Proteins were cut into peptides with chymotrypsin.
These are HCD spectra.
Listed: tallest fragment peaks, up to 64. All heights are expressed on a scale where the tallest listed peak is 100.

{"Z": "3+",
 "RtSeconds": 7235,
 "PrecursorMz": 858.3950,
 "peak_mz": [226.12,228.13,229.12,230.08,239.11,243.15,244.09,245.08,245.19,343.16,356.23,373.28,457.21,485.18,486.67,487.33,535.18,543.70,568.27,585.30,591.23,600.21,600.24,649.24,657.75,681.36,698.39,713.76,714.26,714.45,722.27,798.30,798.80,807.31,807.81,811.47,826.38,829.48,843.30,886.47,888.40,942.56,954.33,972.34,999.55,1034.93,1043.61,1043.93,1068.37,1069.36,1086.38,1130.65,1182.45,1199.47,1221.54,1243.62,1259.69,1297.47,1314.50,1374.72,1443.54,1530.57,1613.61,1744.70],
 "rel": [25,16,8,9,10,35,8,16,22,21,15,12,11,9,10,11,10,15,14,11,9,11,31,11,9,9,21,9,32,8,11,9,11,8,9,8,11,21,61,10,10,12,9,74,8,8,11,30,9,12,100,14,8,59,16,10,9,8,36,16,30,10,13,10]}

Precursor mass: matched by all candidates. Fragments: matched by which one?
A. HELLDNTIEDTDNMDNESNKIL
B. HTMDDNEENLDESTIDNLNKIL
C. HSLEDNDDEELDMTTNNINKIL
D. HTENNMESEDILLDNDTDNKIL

Answer: B (HTMDDNEENLDESTIDNLNKIL). b and y ions with a match: 5 for A, 29 for B, 6 for C and 6 for D.

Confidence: confident, 99%
Matched peaks: [(228.13, "internal NL"), (229.12, "internal LD"), (230.08, "internal DN"), (239.11, "b2"), (243.15, "internal NK"), (244.09, "internal NE"), (245.08, "internal DE"), (245.19, "y2"), (343.16, "internal NLD"), (356.23, "internal LNK"), (373.28, "y3"), (457.21, "internal DNLN"), (485.18, "b4"), (486.67, "b8(2+)"), (487.33, "y4"), (535.18, "b9-NH3(2+)"), (543.70, "b9(2+)"), (591.23, "b10-H2O(2+)"), (600.21, "b5"), (600.24, "b10(2+)"), (649.24, "b11-NH3(2+)"), (657.75, "b11(2+)"), (713.76, "b12-NH3(2+)"), (714.26, "b6"), (714.45, "y6"), (722.27, "b12(2+)"), (807.31, "b14-H2O(2+)"), (807.81, "b14-H2O(2+) M+1"), (811.47, "y7-H2O"), (829.48, "y7"), (843.30, "b7"), (942.56, "y8"), (954.33, "b8-H2O"), (972.34, "b8"), (1034.93, "b18-H2O(2+)"), (1043.61, "y9"), (1043.93, "b18(2+)"), (1068.37, "b9-H2O"), (1069.36, "b9-NH3"), (1086.38, "b9"), (1130.65, "y10"), (1182.45, "b10-NH3"), (1199.47, "b10"), (1221.54, "b21(2+)"), (1259.69, "y11"), (1297.47, "b11-NH3"), (1314.50, "b11"), (1374.72, "y12"), (1443.54, "b12"), (1530.57, "b13"), (1613.61, "b14-H2O"), (1744.70, "b15")]